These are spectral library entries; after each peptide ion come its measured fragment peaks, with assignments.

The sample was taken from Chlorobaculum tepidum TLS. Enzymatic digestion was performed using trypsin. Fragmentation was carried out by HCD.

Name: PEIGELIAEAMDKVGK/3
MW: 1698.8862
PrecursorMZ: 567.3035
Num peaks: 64
187.071 8 internal GE
187.144 31
197.128 12
199.108 39 a2
199.181 7 internal LI-CO
201.087 25 internal AE
204.134 16 y2
211.143 6
215.139 22 internal EI-CO
226.119 10
227.102 48 b2
227.175 7 internal LI
243.133 7 internal EI
244.129 24 internal DK
258.145 6
272.124 10 internal AEA
284.124 9
284.160 7
300.155 34 internal EIG
303.202 12 y3
339.186 6 y6++
340.186 21 b3
371.156 9
374.705 9 y7++
375.171 10 internal MDK
397.209 9 b4
398.204 7
413.239 15 internal IGEL
425.203 7
430.220 11 y8-H2O++
431.297 17 y4
474.239 8 internal MDKV
474.745 8 y9++
480.247 9
492.230 22
498.254 7 a5
508.241 10 b5-H2O
518.192 6
526.251 52 b5
545.276 10
546.325 24 y5
605.315 18
611.340 31 a6
621.315 10
639.335 100 b6
656.307 6
674.315 6
677.365 33 y6
680.862 7 y13++
704.382 12
737.406 6 y14++
745.355 14
748.402 50 y7
752.418 23 b7
859.436 15 y8-H2O
862.456 7
877.443 39 y8
879.441 9
901.463 7
919.473 47
948.482 64 y9
1020.519 19
1030.505 7
1061.567 8 y10
Estimated confidence: 99%

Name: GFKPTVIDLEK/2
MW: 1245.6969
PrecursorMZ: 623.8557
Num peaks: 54
181.097 6 internal PT-H2O
181.469 3
183.112 6 internal TV-H2O
183.752 3
184.054 4
185.165 4
192.076 4
192.409 3
195.113 3
197.128 9
199.108 8 internal PT
199.181 4
201.123 8 internal TV
207.112 3
209.103 8
215.139 11 internal LE-CO
216.133 3
229.117 4 internal ID
240.133 9
243.133 5 internal LE
249.160 7
254.149 4
258.145 9 y2-H2O
276.154 9 y2
276.170 7 internal FK
280.166 10 internal PTV-H2O
298.176 11 internal PTV
315.183 5 b3-H2O
338.184 3
341.217 4
372.854 3
383.190 3
389.239 9 y3
398.203 4
437.937 3
500.283 8
504.266 13 y4
504.564 4
508.276 7
521.811 9 y9++
526.287 19 internal PTVID
617.351 9 y5
639.370 5 internal PTVIDL
654.379 3
674.335 6
716.423 5 y6
734.923 3
738.331 8
817.469 9 y7
851.291 4
896.510 10 y8-H2O
914.519 100 y8
959.263 4
1020.436 4
Estimated confidence: 99%

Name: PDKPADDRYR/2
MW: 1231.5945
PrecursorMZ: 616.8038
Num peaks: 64
185.092 4 a2
186.087 2
187.071 2 internal AD
203.102 2
209.092 2
213.087 6 b2
226.118 7
231.097 2
244.129 8 internal DK
247.646 2
284.124 2 internal PAD
305.159 5
323.172 2 b3-H2O
338.182 6 y2
341.182 5 b3
398.192 2 y6++
412.219 3 internal DKPA
436.259 6
437.711 2 y7-H2O++
438.204 2 y7-NH3++
446.717 24 y7++
452.260 2
477.257 2 y3-NH3
489.279 2
492.755 2
494.283 12 y3
501.759 15 y8-H2O++
502.253 9 y8-NH3++
510.765 100 y8++
527.246 3
539.589 3
546.300 3
555.247 2
568.278 6 y9++
571.314 2
574.271 2
584.825 18
591.300 4 y4-H2O
592.285 4 y4-NH3
599.288 3
607.800 12 precursor-H2O++
608.293 9 precursor-NH3++
609.310 9 y4
614.366 2
624.298 6 b6
718.314 2 internal PADDRY
724.339 2 y5
736.324 3
739.326 3 b7
773.389 2
778.349 2 y6-NH3
832.394 5
837.389 2
846.407 2
850.408 2
856.405 6
858.376 2
874.416 7 y7-H2O
875.401 19 y7-NH3
892.426 10 y7
895.429 2 b8
1058.494 2 b9
1076.506 2
1118.521 2 y9-NH3
Estimated confidence: 99%

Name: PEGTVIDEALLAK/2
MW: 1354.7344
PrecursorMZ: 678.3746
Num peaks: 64
199.108 100 a2
200.139 6 y2-H2O
201.123 5 y2-NH3
218.150 38 y2
227.103 69 b2
229.118 5 internal ID
240.134 9
245.077 7 internal DE
270.108 8
284.124 40 b3
298.213 6 internal ALL
314.171 6 internal EAL
316.114 25 internal DEA
331.234 30 y3
340.150 5 internal IDE-H2O
341.146 6
341.182 5
357.178 7 a4
358.161 6 internal IDE
367.161 40 b4-H2O
369.177 9
385.172 26 b4
412.219 5
416.218 11
429.198 33 internal IDEA
434.229 7
438.235 9
444.318 17 y4
456.246 12 a5
466.230 20 b5-H2O
482.261 5
484.240 15 b5
514.288 5
515.355 16 y5
528.267 10
542.283 19
569.330 5 a6
579.314 5 b6-H2O
597.325 9 b6
613.319 7
641.351 6
644.398 18 y6
668.325 13
669.370 5 precursor-H2O++
686.336 11
712.352 12 b7
759.424 39 y7
781.409 11
797.367 8
799.419 8
815.378 5
841.393 10 b8
872.508 53 y8
894.419 12 b9-H2O
910.452 5
912.430 19 b9
971.576 25 y9
1007.503 7 b10-H2O
1025.513 10 b10
1072.623 9 y10
1111.633 5 y11-H2O
1129.645 56 y11
1240.677 8 y12-H2O
1258.687 29 y12
Estimated confidence: 99%

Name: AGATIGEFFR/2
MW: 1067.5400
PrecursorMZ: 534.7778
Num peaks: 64
187.144 8
197.128 5
199.180 5
200.102 7 b3
212.103 9 internal GAT-H2O
215.138 4
219.149 78
230.113 9 internal GAT
233.165 8
244.165 11
247.144 17
257.160 14
259.075 6
261.160 14
268.166 6
283.140 17 b4-H2O
294.181 17
298.523 3
301.152 8 b4
302.150 6
322.186 4 y2
338.208 7
366.224 10
368.157 4
368.231 6
381.176 7
396.224 6 b5-H2O
398.206 4
399.186 4
402.734 7
404.229 6
407.266 7
422.767 10
439.193 6
466.266 3
469.256 10 y3
494.262 6
494.297 24
501.248 4
503.329 13
517.314 11
577.302 4
593.366 14
598.297 9 y4
618.357 39
641.268 4
655.320 100 y5
694.299 4
694.414 22
706.341 4
712.309 12
731.441 17
768.403 33 y6
775.020 3
777.382 5
804.460 11
805.447 29
822.472 46
869.452 23 y7
921.540 6
940.493 4 y8
970.499 8
997.504 4 y9
1001.856 4
Estimated confidence: 99%